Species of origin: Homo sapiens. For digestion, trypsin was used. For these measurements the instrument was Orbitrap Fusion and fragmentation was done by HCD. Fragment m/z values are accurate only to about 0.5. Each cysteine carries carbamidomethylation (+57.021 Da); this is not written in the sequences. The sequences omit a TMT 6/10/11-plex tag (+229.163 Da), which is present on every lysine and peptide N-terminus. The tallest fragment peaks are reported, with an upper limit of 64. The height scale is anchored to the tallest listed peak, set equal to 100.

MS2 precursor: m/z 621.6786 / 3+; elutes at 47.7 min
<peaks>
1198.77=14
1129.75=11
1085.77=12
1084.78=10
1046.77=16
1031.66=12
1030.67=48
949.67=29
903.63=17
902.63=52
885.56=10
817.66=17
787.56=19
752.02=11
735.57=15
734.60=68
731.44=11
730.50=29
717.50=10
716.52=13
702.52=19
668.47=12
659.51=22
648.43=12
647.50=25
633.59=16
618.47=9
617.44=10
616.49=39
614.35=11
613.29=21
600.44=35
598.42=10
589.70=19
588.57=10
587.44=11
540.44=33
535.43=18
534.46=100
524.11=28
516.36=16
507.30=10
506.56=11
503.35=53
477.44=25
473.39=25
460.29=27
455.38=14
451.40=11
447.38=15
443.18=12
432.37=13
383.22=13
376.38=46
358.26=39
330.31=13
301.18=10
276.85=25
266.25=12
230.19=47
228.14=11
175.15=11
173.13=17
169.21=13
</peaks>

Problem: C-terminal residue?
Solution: Lysine, i.e. K.

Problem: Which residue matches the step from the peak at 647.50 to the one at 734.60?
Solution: gap=87.10; residue=serine (S); residue mass=87.03

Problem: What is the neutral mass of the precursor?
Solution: M = (m/z − 1.00728) × 3 = 1862.014 Da.

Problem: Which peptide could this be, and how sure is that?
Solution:
#1 SGELNGDQVSLGTK, near certain

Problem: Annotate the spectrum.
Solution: {"376.38": "y1", "477.44": "y2", "503.35": "b3", "534.46": "y3", "535.43": "y3 isotope", "598.42": "b4-H2O", "616.49": "b4", "617.44": "b4 isotope", "647.50": "y4", "648.43": "y4 isotope", "702.52": "a5", "716.52": "y5-H2O", "730.50": "b5", "731.44": "b5 isotope", "734.60": "y5", "735.57": "y5 isotope", "787.56": "b6", "902.63": "b7", "903.63": "b7 isotope", "1030.67": "b8", "1031.66": "b8 isotope", "1129.75": "b9"}

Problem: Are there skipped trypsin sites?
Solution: No, none.

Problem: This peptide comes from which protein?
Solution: Protein CUSTOS (CUSTOS, Q96C57), residues 223 to 236.

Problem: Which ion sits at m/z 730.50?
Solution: The signal at m/z 730.50 is annotated b5: the first 5 residues (SGELN), charge 1+.